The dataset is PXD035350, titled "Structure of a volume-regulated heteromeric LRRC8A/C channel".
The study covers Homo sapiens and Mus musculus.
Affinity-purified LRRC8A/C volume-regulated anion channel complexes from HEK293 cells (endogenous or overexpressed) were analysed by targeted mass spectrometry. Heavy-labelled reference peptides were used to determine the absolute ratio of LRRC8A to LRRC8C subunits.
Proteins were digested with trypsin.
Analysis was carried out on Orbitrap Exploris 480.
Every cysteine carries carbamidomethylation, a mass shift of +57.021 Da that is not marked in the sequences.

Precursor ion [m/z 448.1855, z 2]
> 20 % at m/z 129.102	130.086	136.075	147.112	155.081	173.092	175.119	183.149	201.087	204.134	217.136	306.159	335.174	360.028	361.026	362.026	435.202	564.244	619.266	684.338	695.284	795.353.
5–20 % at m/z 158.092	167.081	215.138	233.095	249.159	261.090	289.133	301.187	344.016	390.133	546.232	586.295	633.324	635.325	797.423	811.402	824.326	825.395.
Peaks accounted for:
mz,ion
175.119,y1
306.159,y2
435.202,y3
564.244,y4
695.284,y5
824.326,y6
201.087,b2
158.092,y1-NH3
289.133,y2-NH3
546.232,y4-H2O
173.092,a2
390.133,EME internal
Top candidate: AEMEEMR, 0.99
Molecular formula: C34H58N10O14S2
Theoretical neutral mass: 894.3575 Da
Intensity explained: 40%
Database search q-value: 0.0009